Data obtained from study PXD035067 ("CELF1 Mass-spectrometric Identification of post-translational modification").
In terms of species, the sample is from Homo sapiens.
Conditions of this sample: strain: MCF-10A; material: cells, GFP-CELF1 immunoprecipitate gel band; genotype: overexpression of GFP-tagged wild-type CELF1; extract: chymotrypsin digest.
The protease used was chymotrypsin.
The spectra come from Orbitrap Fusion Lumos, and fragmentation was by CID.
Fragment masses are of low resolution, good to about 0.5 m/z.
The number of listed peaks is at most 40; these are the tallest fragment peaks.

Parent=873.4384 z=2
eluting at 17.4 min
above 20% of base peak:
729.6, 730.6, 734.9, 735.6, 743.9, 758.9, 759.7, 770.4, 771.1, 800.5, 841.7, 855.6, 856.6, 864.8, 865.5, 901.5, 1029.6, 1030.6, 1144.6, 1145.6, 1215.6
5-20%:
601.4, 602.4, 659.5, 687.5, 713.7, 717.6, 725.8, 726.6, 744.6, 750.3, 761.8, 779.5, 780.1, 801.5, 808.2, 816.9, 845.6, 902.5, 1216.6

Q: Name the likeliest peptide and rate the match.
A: NDSQRQATKDAGTIAGL [99%]

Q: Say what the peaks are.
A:
m/z 758.9: y15++
m/z 1144.6: b10
m/z 864.8: precursor-H2O++
m/z 800.5: b7
m/z 1029.6: b9
m/z 901.5: b8
m/z 1030.6: b9 isotope
m/z 1215.6: b11
m/z 801.5: b7 isotope
m/z 602.4: y7
m/z 717.6: y8
m/z 902.5: b8 isotope
m/z 845.6: y9
m/z 601.4: b5
m/z 687.5: b13++
m/z 1216.6: b11 isotope

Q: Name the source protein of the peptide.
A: Heat shock cognate 71 kDa protein (HSPA8, P11142), residues 151 to 167.

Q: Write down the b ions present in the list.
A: b5, b7, b8, b9, b10, b11 and b13.